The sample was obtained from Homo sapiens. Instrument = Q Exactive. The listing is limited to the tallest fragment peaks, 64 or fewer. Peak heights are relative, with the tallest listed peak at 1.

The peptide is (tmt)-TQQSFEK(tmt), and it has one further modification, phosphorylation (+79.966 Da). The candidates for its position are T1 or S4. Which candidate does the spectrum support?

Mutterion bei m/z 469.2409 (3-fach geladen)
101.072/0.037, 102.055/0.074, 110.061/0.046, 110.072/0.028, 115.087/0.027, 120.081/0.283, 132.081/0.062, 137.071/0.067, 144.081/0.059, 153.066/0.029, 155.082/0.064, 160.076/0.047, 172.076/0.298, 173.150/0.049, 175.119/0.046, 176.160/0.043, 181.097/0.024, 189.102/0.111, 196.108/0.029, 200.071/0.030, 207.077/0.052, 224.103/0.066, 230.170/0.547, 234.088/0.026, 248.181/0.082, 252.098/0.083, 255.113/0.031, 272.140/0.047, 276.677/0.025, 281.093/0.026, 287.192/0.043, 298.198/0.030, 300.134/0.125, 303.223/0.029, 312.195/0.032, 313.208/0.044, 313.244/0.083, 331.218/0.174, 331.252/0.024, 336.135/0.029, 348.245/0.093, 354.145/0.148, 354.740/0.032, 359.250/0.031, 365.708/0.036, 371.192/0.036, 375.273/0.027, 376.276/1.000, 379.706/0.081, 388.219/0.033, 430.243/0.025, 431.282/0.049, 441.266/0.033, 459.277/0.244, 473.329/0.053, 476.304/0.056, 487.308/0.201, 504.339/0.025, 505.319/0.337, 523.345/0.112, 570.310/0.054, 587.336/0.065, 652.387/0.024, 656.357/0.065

Agreement with b1 at 331.218, b2 at 459.277 and b3 at 587.336 is found for S4 but not for T1. Site = S4; peptide = (tmt)-TQQS(ph)FEK(tmt).

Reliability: confident, 99%
Assigned peaks:
m/z 101.072: Q immonium
m/z 102.055: E immonium
m/z 120.081: F immonium
m/z 230.170: intact tag
m/z 303.223: a1
m/z 331.218: b1
m/z 359.250: y1-NH3
m/z 376.276: y1
m/z 431.282: a2
m/z 441.266: b2-H2O
m/z 459.277: b2
m/z 487.308: y2-H2O
m/z 505.319: y2
m/z 570.310: b3-NH3
m/z 587.336: b3
m/z 652.387: y3
m/z 656.357: b4-H3PO4